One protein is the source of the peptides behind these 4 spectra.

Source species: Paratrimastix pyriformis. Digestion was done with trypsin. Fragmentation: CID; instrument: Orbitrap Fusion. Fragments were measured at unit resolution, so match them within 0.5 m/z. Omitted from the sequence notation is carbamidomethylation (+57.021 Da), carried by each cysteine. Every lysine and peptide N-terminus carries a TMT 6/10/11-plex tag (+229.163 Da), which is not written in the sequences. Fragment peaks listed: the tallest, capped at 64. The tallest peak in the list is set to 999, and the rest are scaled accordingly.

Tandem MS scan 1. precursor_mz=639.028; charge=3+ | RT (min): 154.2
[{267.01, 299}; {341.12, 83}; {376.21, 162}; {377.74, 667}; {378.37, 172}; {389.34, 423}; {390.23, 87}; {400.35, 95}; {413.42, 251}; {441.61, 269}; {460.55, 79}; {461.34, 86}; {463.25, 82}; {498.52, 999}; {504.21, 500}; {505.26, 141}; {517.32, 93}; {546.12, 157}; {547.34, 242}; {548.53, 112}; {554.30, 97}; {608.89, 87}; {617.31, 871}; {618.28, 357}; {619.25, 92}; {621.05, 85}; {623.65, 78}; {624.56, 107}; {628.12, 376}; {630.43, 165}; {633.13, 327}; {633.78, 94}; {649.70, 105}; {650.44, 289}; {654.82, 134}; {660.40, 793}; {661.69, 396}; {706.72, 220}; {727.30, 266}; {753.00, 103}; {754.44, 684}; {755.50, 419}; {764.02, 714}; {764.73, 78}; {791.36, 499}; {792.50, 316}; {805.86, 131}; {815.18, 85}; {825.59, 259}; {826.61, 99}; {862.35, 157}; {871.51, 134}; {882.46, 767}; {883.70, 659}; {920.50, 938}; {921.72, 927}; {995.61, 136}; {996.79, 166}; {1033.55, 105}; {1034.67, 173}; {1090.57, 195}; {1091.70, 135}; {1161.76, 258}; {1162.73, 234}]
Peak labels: y6^2 at 377.74; y3 at 389.34; y3+i at 390.23; b2 at 400.35; y7^2 at 413.42; y8^2 at 441.61; b6^2 at 460.55; y9^2 at 498.52; y4 at 504.21; y4+i at 505.26; b7^2 at 517.32; b8^2 at 546.12; b3 at 547.34; b3+i at 548.53; y5 at 617.31; y5+i at 618.28; y11^2 at 628.12; p-18^3 at 633.13; b10^2 at 649.70; b4 at 660.40; b11^2 at 706.72; y6 at 754.44; y6+i at 755.50; b12^2 at 764.02; b5 at 791.36; b5+i at 792.50; y7 at 825.59; y7+i at 826.61; y8 at 882.46; b6 at 920.50; y9 at 995.61; b7 at 1033.55; b8 at 1090.57; b8+i at 1091.70; b9 at 1161.76; b9+i at 1162.73
ID: LGFLMELGAHLDTIR
Match confidence: 0.99

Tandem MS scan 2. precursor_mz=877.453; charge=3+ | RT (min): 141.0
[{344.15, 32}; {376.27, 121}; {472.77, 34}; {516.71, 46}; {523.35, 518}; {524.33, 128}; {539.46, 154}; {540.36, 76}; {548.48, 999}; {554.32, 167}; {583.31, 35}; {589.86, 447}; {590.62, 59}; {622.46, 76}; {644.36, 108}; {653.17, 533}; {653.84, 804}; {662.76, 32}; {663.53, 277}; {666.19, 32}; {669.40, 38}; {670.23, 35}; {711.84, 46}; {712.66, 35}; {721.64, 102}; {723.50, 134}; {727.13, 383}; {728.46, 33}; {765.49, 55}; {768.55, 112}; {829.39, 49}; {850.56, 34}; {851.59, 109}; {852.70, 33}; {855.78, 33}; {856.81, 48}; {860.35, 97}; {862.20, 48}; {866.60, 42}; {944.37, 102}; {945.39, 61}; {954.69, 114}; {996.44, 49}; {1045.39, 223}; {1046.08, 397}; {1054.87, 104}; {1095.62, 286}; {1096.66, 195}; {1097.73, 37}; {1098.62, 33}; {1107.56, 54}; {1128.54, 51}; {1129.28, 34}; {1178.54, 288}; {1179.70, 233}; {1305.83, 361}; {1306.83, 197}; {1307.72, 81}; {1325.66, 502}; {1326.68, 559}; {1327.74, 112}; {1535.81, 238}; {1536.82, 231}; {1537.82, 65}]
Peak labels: b1 at 344.15; y1 at 376.27; b6^2 at 472.77; y2 at 523.35; y2+i at 524.33; b3 at 540.36; y8^2 at 548.48; b7^2 at 554.32; b8^2 at 589.86; y3 at 622.46; y10-18^2 at 644.36; y10^2 at 653.84; b9^2 at 663.53; b4 at 669.40; b10^2 at 711.84; y4 at 723.50; y11^2 at 727.13; b11^2 at 768.55; b5 at 829.39; y6 at 851.59; y6+i at 852.70; b6 at 944.37; b6+i at 945.39; b15^2 at 954.69; y16^2 at 1046.08; b17^2 at 1054.87; y8 at 1095.62; y8+i at 1096.66; b7 at 1107.56; b8 at 1178.54; b8+i at 1179.70; y10 at 1305.83; y10+i at 1306.83; b9 at 1325.66; b11 at 1535.81; b11+i at 1536.82
ID: NPVECDYAFPLPM[Oxidation]GATVFK
Match confidence: 0.99

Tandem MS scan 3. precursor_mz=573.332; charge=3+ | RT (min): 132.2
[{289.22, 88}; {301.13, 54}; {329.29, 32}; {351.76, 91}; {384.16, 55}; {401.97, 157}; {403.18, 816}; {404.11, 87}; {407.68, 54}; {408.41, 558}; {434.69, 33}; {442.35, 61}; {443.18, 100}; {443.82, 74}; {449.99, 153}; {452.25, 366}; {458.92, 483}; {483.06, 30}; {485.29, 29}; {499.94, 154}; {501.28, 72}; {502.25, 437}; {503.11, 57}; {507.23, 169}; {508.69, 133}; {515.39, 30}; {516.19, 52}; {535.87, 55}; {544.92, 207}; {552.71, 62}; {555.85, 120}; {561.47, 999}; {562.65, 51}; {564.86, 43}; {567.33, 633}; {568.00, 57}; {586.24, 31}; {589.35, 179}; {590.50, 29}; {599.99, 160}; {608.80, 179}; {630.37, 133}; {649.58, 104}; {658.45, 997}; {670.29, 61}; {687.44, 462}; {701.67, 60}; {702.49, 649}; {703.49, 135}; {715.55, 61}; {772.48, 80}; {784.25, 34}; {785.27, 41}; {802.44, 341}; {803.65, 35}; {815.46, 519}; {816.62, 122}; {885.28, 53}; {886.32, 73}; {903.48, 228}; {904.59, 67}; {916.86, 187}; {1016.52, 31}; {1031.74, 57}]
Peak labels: y2 at 289.22; b1 at 329.29; b4^2 at 351.76; y7^2 at 401.97; y3 at 403.18; y3+i at 404.11; b5^2 at 408.41; b2 at 442.35; b6-18^2 at 449.99; y8^2 at 452.25; b6^2 at 458.92; y4-17 at 485.29; y9-18^2 at 499.94; y4 at 502.25; y4+i at 503.11; y9^2 at 508.69; b8-18^2 at 535.87; b8^2 at 544.92; a3 at 561.47; p-18^3 at 567.33; b3 at 589.35; b3+i at 590.50; b9-18^2 at 599.99; b9^2 at 608.80; y5 at 630.37; b10-18^2 at 649.58; b10^2 at 658.45; y6 at 687.44; b4 at 702.49; b4+i at 703.49; b11^2 at 715.55; b12^2 at 772.48; y7 at 802.44; b5 at 815.46; b5+i at 816.62; y8 at 903.48; y8+i at 904.59; y9 at 1016.52; b7 at 1031.74
ID: VIFLLTDGQVNNR
Match confidence: 0.99

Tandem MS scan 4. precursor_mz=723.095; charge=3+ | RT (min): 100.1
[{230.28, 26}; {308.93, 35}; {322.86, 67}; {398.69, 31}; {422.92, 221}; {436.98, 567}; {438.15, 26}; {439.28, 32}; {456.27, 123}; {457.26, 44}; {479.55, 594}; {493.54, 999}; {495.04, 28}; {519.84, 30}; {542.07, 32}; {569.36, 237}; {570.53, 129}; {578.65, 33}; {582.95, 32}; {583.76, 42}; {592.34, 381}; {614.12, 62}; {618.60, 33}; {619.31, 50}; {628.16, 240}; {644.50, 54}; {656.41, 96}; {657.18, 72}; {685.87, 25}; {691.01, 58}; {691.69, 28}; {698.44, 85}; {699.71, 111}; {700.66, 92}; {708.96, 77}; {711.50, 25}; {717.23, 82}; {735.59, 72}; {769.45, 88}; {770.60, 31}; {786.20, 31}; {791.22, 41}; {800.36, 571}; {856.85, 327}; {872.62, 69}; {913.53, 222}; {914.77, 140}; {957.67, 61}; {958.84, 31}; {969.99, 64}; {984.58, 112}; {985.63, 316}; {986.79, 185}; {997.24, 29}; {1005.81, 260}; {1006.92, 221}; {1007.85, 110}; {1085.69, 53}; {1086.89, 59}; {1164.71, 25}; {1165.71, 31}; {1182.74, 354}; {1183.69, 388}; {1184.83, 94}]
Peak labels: b2^2 at 322.86; b4^2 at 436.98; y4-17 at 439.28; y4 at 456.27; b5^2 at 493.54; y5 at 569.36; b8^2 at 628.16; b2 at 644.50; b9^2 at 656.41; b10-18^2 at 691.01; y6 at 698.44; b10^2 at 699.71; p-18^3 at 717.23; b11^2 at 735.59; y7 at 769.45; y7+i at 770.60; b12^2 at 800.36; b13^2 at 856.85; b4 at 872.62; y9 at 913.53; a5 at 957.67; y10 at 984.58; b5 at 985.63; b5+i at 986.79; b16^2 at 997.24; y11 at 1085.69; y12 at 1182.74; b7 at 1183.69; b7+i at 1184.83
ID: GKPMIPTAGSAEIPLAR
Match confidence: 0.99

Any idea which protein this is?
Vault protein inter-alpha-trypsin domain (PAPYR_5583, A0ABQ8ULP1).

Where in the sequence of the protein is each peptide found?
GKPMIPTAGSAEIPLAR (16-32), NPVECDYAFPLPMGATVFK (58-76), LGFLMELGAHLDTIR (138-152), VIFLLTDGQVNNR (372-384).

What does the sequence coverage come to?
Coverage: 64 of 975 residues, 7%.